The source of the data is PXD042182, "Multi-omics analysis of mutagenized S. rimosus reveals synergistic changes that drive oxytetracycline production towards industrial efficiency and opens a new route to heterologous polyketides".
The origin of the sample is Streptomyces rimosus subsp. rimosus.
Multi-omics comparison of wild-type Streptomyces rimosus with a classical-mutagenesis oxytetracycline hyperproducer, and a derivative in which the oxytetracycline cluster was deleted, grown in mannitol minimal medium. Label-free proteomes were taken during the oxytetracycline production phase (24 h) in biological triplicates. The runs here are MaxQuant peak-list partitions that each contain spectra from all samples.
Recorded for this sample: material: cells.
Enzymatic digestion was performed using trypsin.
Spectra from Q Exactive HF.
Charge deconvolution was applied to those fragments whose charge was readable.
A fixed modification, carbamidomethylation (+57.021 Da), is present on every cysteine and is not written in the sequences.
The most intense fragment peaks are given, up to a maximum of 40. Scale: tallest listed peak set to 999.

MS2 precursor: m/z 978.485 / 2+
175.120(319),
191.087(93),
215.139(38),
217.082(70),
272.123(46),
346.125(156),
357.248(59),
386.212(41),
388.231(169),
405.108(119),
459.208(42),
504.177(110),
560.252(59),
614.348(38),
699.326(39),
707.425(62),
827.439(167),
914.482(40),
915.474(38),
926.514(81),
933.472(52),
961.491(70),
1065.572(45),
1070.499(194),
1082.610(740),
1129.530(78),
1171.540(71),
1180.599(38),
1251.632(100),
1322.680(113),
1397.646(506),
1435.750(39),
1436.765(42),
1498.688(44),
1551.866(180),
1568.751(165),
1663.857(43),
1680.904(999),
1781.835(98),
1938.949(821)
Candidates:
#1 CDEVLAADRVPAAAEAAAR - strong, 90%
Modified residues: only the fixed ones
Theoretical neutral mass: 1954.9531 Da
Intensity explained: 56%
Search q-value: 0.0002
From protein: Trans-aconitate 2-methyltransferase (tam1, A0ABY3YT96)
Species: Streptomyces rimosus
Order not fixed by the main ion series: C1-D2, L5-D8, P11-E15
Assignments:
175.120(319) <y1>,
191.087(93) <?>,
215.139(38) <?>,
217.082(70) <?>,
272.123(46) <internal AAE>,
346.125(156) <?>,
357.248(59) <?>,
386.212(41) <?>,
388.231(169) <y4>,
405.108(119) <b3>,
459.208(42) <?>,
504.177(110) <b4>,
560.252(59) <?>,
614.348(38) <?>,
699.326(39) <?>,
707.425(62) <?>,
827.439(167) <y9>,
914.482(40) <?>,
915.474(38) <?>,
926.514(81) <y10>,
933.472(52) <?>,
961.491(70) <?>,
1065.572(45) <y11-NH3>,
1070.499(194) <?>,
1082.610(740) <y11>,
1129.530(78) <b10>,
1171.540(71) <?>,
1180.599(38) <y12-NH3>,
1251.632(100) <?>,
1322.680(113) <y14-NH3>,
1397.646(506) <?>,
1435.750(39) <?>,
1436.765(42) <?>,
1498.688(44) <?>,
1551.866(180) <y16>,
1568.751(165) <b15>,
1663.857(43) <?>,
1680.904(999) <y17>,
1781.835(98) <b18>,
1938.949(821) <?>